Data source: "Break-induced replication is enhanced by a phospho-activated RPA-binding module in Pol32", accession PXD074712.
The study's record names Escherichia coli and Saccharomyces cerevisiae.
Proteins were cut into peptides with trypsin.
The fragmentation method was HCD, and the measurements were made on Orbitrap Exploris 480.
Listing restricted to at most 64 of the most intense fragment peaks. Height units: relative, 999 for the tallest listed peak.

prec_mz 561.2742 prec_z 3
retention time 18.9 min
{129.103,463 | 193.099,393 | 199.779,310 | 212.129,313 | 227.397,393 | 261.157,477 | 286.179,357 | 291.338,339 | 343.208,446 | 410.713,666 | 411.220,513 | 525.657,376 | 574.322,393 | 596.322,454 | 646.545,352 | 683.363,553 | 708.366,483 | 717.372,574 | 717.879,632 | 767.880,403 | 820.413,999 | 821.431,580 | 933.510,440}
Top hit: M(ox)TGDNTLIHSHGINR
Estimated probability: 0.99
Calculated mass: 1680.8002 Da
Cleavages seen: 7 of 14
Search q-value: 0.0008
Source protein: Hydrogenase-2 small chain (hybO, P69743)
Protein positions: 1-15
Organism: Escherichia coli
Observed mass: 1680.801 Da
Fragment annotation:
{129.103,463 [n/a] | 193.099,393 [n/a] | 199.779,310 [n/a] | 212.129,313 [n/a] | 227.397,393 [n/a] | 261.157,477 [n/a] | 286.179,357 [n/a] | 291.338,339 [n/a] | 343.208,446 [n/a] | 410.713,666 [y7++] | 411.220,513 [n/a] | 525.657,376 [n/a] | 574.322,393 [y10++] | 596.322,454 [y5] | 646.545,352 [n/a] | 683.363,553 [y6] | 708.366,483 [y13-H2O++] | 717.372,574 [y13++] | 717.879,632 [y13++ M+1] | 767.880,403 [y14++] | 820.413,999 [y7] | 821.431,580 [n/a] | 933.510,440 [y8]}